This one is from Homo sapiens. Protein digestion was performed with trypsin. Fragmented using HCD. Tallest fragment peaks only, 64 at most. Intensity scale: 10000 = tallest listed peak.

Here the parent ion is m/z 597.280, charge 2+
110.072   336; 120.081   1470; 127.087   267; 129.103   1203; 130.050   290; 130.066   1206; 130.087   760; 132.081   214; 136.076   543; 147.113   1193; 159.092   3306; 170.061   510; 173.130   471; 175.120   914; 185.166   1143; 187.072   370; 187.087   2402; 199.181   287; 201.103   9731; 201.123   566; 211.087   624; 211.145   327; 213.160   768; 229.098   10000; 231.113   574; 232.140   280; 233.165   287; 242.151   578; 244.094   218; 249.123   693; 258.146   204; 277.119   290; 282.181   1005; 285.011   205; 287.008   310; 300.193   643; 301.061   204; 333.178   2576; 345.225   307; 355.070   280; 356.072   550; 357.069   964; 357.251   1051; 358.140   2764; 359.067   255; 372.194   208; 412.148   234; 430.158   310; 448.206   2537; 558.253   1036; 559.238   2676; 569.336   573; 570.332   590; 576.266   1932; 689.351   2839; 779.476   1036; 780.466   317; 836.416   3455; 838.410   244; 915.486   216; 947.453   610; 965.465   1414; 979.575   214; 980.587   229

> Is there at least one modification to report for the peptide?
Yes (acetylation on the N-terminus).

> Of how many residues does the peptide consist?
The peptide has 9 residues.

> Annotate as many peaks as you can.
y1: 147.11
y3: 333.18
y4: 448.21
y5: 576.27
y6: 689.35
y7: 836.42
y8: 965.47
b1: 229.10
b2: 358.14
y1-H2O: 129.10
y1-NH3: 130.09
y2-H2O: 258.15
y5-H2O: 558.25
y5-NH3: 559.24
y8-H2O: 947.45
a1: 201.10
internal GE: 187.07
internal LQ: 242.15
internal QD: 244.09
internal EF-CO: 249.12
internal EF: 277.12
internal QDGE: 430.16
imm. F: 120.08
imm. W: 159.09

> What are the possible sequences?
1. [+42.0106]-WEFLQDGEK (very high)

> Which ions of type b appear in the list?
b1 and b2.

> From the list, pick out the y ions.
y1, y3, y4, y5, y6, y7 and y8.